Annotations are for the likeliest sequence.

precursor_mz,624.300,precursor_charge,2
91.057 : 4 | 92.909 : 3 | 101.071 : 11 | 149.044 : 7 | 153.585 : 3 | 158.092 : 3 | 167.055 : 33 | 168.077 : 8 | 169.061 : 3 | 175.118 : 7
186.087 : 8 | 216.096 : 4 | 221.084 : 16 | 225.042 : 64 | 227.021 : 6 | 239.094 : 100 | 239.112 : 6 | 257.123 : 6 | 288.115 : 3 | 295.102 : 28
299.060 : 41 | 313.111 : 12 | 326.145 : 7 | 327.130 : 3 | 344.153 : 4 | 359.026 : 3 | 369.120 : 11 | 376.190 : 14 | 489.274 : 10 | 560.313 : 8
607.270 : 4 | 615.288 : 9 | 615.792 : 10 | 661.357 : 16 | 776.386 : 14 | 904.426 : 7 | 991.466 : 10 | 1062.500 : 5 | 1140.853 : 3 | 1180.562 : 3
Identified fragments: a1 at 101.071 | a2 at 158.092 | b2-18 at 168.077 | b2-17 at 169.061 | y1 at 175.118 | b2 at 186.087 | internal GAS at 216.096 | b3-18 at 239.112 | b3 at 257.123 | internal DTA at 288.115 | b4-18 at 326.145 | b4-17 at 327.130 | b4 at 344.153 | y3 at 376.190 | y4 at 489.274 | y5 at 560.313 | precursor-18^2 at 615.288 | precursor-17^2 at 615.792 | y6 at 661.357 | y7 at 776.386 | y8 at 904.426 | y9 at 991.466 | y10 at 1062.500
Candidate: QGASQDTALSNR
Confidence: 99%
Other candidates: -
Chemical formula: C48H82N18O21; Monoisotopic mass: 1246.5902 Da; Matched intensity: 34%; Taxon: Nitrospira moscoviensis; Residues the ladder does not order: Q1-G2, S10-N11

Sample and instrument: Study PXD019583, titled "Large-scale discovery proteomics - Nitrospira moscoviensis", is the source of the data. The sample originates from Nitrospira moscoviensis. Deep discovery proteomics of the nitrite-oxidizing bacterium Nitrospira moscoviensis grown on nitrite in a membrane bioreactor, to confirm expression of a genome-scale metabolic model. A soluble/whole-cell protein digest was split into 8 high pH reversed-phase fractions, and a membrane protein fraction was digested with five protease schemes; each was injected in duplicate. Experimental condition: run type: fraction series; strain: M-1; genome: NZ_CP011801.1; material: cells; medium: NOB mineral salts medium with nitrite; setting: membrane bioreactor, steady state; extract: soluble protein fraction, high pH reversed-phase fractionated; fraction: high pH fraction 1. Cleavage enzyme: trypsin. Tandem mass spectra were obtained on Q Exactive.